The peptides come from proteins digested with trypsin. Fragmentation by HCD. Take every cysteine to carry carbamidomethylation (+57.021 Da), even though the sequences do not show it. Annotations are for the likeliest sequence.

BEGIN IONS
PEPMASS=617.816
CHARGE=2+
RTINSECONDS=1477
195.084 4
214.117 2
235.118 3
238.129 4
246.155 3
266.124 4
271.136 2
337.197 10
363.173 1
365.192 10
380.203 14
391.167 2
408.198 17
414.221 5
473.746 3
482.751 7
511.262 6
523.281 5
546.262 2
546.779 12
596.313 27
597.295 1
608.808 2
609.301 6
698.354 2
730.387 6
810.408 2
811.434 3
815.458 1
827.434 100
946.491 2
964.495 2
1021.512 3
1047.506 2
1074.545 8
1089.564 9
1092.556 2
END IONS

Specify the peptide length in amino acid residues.
11 residues.

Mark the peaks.
546.262: y_4
730.387: y_6 +LA
827.434: y_7 +P
414.221: y_7 2+
964.495: y_8 +H
482.751: y_8 2+
1021.512: y_9 +G
511.262: y_9 2+
1092.556: y_10 +A
546.779: y_10 2+
214.117: b_2 +[Carbamyl]-VA
408.198: b_4 +GH
810.408: y_7-NH3
946.491: y_8-H2O
473.746: y_8-H2O 2+
1074.545: y_10-H2O
380.203: a_4
608.808: prec-H2O 2+
609.301: prec-NH3 2+
235.118: int HP
266.124: int AGH

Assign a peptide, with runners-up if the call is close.
#1 [Carbamyl]-VAGHPLAQNER | firm, 99%

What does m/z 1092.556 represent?
That peak, m/z 1092.556, is y_10: the last 10 residues (AGHPLAQNER), charge 1+.